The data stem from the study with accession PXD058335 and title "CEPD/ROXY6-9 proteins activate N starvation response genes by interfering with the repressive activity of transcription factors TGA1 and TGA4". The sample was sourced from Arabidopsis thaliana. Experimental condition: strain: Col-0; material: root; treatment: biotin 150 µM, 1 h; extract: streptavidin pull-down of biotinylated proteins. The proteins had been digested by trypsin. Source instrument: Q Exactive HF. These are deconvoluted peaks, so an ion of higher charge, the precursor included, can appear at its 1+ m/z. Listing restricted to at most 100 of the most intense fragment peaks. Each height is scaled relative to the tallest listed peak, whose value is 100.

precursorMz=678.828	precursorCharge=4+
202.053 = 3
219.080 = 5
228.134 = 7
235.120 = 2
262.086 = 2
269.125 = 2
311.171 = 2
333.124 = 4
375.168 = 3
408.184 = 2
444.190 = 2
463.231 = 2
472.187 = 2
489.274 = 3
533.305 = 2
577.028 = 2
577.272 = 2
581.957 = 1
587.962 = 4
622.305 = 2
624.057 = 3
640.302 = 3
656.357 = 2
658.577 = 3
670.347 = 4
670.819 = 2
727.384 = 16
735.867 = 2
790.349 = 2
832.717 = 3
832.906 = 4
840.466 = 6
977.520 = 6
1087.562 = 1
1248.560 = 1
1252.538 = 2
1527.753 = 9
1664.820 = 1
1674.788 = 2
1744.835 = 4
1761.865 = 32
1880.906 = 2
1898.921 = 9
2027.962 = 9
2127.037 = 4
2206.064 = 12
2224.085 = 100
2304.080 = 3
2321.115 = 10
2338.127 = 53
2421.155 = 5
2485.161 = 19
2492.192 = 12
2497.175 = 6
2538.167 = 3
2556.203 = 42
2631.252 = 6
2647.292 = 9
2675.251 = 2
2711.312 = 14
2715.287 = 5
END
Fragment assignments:
ion	m/z
internal AM(ox)	219.080
b3	228.134
internal HP	235.120
internal M(ox)N	262.086
b4-64	311.171
internal AM(ox)N	333.124
b4	375.168
internal PVEH	463.231
b5-17	472.187
y9(2+)	489.274
y5	533.305
y17(3+)	587.962
y7	727.384
y14(2+)	735.867
y16(2+)	832.906
y8	840.466
y9	977.520
y10-18	1087.562
y15	1527.753
y16	1664.820
y17-17	1744.835
y17	1761.865
y18-18	1880.906
y18	1898.921
y19	2027.962
y20	2127.037
y21-18	2206.064
y21	2224.085
y22-17	2321.115
y22	2338.127
y23-64	2421.155
y23	2485.161
y24-64	2492.192
b25	2538.167
y24	2556.203
Shortlist:
- GVAM(ox)NPVEHPHGGGNHQHIGHASTVR, probability 99%
Chemical formula: C113H174N42O35S
Monoisotopic mass: 2711.2847 Da
Intensity explained: 82%
Bonds covered: 16 of 25
Precursor neutral mass: 2711.283 Da
Residues whose order the peaks leave open: G1-V2, G13-Q17, G20-H21, A22-V25